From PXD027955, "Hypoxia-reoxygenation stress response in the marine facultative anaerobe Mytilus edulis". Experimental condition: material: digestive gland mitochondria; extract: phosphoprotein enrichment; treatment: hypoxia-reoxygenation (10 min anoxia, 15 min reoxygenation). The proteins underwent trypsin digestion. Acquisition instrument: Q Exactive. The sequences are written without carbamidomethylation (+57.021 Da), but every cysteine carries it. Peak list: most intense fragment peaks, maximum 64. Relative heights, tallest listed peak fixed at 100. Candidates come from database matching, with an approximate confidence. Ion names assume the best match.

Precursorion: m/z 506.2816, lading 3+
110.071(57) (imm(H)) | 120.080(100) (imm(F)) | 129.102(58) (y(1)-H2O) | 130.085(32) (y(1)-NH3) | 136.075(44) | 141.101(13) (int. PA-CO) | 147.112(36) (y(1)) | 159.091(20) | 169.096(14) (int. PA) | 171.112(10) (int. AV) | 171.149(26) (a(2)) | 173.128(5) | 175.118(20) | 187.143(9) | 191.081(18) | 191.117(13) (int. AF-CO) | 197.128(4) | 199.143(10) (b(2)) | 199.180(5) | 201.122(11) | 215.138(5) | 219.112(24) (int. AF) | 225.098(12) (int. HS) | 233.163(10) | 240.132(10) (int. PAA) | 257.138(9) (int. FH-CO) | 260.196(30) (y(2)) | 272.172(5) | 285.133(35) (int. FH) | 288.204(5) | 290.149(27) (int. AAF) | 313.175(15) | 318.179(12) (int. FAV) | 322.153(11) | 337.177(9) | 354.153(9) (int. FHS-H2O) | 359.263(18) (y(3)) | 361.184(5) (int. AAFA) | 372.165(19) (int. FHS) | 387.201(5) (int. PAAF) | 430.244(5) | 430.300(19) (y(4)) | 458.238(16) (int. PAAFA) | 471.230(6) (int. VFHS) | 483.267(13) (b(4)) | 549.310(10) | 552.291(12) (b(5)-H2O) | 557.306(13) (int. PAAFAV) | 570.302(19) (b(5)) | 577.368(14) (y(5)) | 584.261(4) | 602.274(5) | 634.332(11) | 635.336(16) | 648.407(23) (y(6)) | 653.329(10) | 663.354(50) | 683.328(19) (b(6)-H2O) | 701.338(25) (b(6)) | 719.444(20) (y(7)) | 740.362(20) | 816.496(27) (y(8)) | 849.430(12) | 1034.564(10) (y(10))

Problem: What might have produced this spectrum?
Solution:
#1 VVFHSMPAAFAVLK (confidence 99%)

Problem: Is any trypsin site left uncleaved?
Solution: Count: 0.

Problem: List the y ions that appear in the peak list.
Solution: y1, y2, y3, y4, y5, y6, y7, y8 and y10.

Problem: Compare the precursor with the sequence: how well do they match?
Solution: That is an error of -2.8 ppm, since the calculated m/z is 506.2830.

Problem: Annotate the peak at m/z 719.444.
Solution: m/z 719.444, ion y(7), the last 7 residues (AAFAVLK), charge 1+.